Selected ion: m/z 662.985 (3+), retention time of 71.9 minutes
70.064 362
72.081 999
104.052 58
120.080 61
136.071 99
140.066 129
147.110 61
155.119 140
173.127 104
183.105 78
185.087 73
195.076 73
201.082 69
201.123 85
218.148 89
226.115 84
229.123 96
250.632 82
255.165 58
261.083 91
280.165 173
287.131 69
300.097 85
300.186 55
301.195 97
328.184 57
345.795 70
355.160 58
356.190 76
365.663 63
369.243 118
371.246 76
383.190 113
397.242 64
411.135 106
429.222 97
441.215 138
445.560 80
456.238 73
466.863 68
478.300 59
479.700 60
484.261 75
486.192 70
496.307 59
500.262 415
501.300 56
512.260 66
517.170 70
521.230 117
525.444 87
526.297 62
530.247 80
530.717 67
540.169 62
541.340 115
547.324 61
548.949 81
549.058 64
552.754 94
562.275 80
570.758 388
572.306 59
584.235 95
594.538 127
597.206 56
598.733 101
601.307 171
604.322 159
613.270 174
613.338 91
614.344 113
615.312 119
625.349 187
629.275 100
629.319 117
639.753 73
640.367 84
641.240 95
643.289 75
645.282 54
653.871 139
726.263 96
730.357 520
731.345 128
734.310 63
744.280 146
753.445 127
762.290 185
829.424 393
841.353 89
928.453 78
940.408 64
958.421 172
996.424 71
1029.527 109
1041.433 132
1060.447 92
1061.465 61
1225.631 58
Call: EGMEESVPVTVVETPPMR [90%]
Modified residues: none
Molecular formula: C84H139N21O30S2
Monoisotopic mass: 1985.9438 Da
Cleavages seen: 6 of 17
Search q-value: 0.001
Neutral mass: 1985.933 Da
Stretches of unproven order: E1-V7, P8-V9, T10-V11, P15-R18
Peaks accounted for: 72.081 = Imm-V, 730.357 = y6, 500.262 = y4, 829.424 = y7, 70.064 = Imm-P, 625.349 = PVTVVE internal, 762.290 = b7, 958.421 = b9, 601.307 = y5, 604.322 = y11-H2O^2, 744.280 = b7-H2O, 653.871 = y12-H2O^2, 1041.433 = b10-H2O, 1029.527 = y9, 613.338 = y11^2, 841.353 = b8-H2O, 300.097 = b3-H2O, 250.632 = y4^2, 456.238 = y8-NH3^2, 397.242 = VPVT internal, 940.408 = b9-H2O, 496.307 = PVTVV internal, 104.052 = Imm-M, 1225.631 = y11, 328.184 = VVE internal

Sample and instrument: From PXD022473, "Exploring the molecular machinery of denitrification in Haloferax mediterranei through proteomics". Sample origin: Haloferax mediterranei ATCC 33500. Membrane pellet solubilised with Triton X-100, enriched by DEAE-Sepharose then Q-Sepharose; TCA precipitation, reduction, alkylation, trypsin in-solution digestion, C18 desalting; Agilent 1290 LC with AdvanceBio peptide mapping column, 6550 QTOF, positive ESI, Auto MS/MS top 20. Sample conditions: strain: R-4 (ATCC 33500); material: membrane fraction (detergent micelles); genotype: wild type; treatment: anaerobic with 50 mM nitrate (denitrifying); time: 6 days anaerobic incubation; medium: 20% salt water with 0.5% yeast extract; extract: Triton X-100 solubilised membrane proteins; method: reversed-phase peptide LC, positive ESI QTOF, Auto MS/MS. Proteins were subjected to digestion with trypsin. Method used for fragmentation: CID.